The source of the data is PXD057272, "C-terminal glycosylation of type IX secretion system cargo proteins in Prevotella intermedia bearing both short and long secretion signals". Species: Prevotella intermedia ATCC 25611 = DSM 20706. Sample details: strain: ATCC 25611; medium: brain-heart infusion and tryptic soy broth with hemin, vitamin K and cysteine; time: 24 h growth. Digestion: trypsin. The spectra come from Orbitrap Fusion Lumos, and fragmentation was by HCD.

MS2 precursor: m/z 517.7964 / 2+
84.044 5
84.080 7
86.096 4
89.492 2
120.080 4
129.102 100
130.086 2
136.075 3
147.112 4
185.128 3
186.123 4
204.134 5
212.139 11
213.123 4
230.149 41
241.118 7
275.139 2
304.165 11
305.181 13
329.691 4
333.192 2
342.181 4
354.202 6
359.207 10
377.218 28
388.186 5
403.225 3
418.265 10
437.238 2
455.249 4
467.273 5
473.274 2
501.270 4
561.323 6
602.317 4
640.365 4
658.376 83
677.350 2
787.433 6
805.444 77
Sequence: TKFPE(me)LTGK
Certainty: 90%
Close rivals: none found
PTMs: methylation on E5
Chemical formula: C48H79N11O14
Theoretical neutral mass: 1033.5808 Da
Matched intensity: 91%
Bonds covered: 8 of 8
Protein match: Serine hydroxymethyltransferase (glyA, A0A2G8I1R4)
Protein's organism: Prevotella intermedia
Order not shown by the fragments: none
Peak annotations:
84.044 5 = unassigned
84.080 7 = K-NH3 immonium
86.096 4 = L/I immonium
89.492 2 = unassigned
120.080 4 = F immonium
129.102 100 = y1-H2O
130.086 2 = y1-NH3
136.075 3 = unassigned
147.112 4 = y1
185.128 3 = unassigned
186.123 4 = y2-H2O
204.134 5 = y2
212.139 11 = b2-H2O
213.123 4 = b2-NH3
230.149 41 = b2
241.118 7 = int(PE(me))
275.139 2 = unassigned
304.165 11 = unassigned
305.181 13 = y3
329.691 4 = y6++
333.192 2 = unassigned
342.181 4 = unassigned
354.202 6 = int(PE(me)L)
359.207 10 = b3-H2O
377.218 28 = b3
388.186 5 = int(FPE(me))
403.225 3 = y7++
418.265 10 = y4
437.238 2 = unassigned
455.249 4 = int(PE(me)LT)
467.273 5 = y8++
473.274 2 = unassigned
501.270 4 = int(FPE(me)L)
561.323 6 = y5
602.317 4 = unassigned
640.365 4 = y6-H2O
658.376 83 = y6
677.350 2 = unassigned
787.433 6 = y7-H2O
805.444 77 = y7